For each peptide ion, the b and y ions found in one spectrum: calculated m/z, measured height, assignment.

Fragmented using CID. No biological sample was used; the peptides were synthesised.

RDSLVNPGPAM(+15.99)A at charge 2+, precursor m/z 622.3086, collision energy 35
237.090|5% <y2>
272.135|2% <b2>
343.185|2% <b6^2+>
359.167|1% <b3>
405.180|12% <y4>
420.222|3% <b8^2+>
462.202|6% <y5>
472.251|4% <b4>
504.267|3% <b10^2+>
559.254|100% <y6>
571.320|59% <b5>
577.785|59% <b11^2+>
673.297|54% <y7>
685.363|96% <b6>
772.366|2% <y8>
839.437|14% <b8>
885.450|2% <y9>
936.490|1% <b9>
972.482|1% <y10>
1007.527|2% <b10>

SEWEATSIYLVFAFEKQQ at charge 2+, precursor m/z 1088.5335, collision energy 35
403.161|12% <b3>
403.230|12% <y3>
532.204|21% <b4>
532.273|21% <y4>
555.303|2% <y9^2+>
603.241|5% <b5>
679.341|42% <y5>
693.377|2% <y11^2+>
704.289|12% <b6>
750.378|46% <y6>
787.417|3% <y13^2+>
791.321|4% <b7>
887.457|15% <y15^2+>
897.446|100% <y7>
904.405|12% <b8>
951.470|7% <b16^2+>
980.496|20% <y16^2+>
996.515|43% <y8>
1067.468|13% <b9>
1109.599|25% <y9>
1180.552|20% <b10>
1272.662|63% <y10>
1279.620|36% <b11>
1385.746|15% <y11>
1426.689|17% <b12>
1472.778|19% <y12>
1497.726|19% <b13>
1573.826|9% <y13>
1644.794|19% <b14>
1644.863|19% <y14>
1773.837|12% <b15>
1773.906|12% <y15>
1901.932|11% <b16>
1959.985|1% <y16>

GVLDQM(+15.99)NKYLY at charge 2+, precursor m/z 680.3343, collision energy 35
270.181|2% <b3>
295.165|21% <y2>
385.208|3% <b4>
424.205|1% <y6^2+>
451.724|6% <b8^2+>
458.229|3% <y3>
488.234|1% <y7^2+>
513.267|2% <b5>
533.255|38% <b9^2+>
586.324|2% <y4>
589.797|100% <b10^2+>
602.289|11% <y9^2+>
651.824|5% <y10^2+>
660.302|3% <b6>
700.366|2% <y5>
774.345|2% <b7>
847.402|4% <y6>
902.440|9% <b8>
975.460|4% <y7>
1065.503|76% <b9>
1090.487|6% <y8>
1178.587|17% <b10>
1203.571|1% <y9>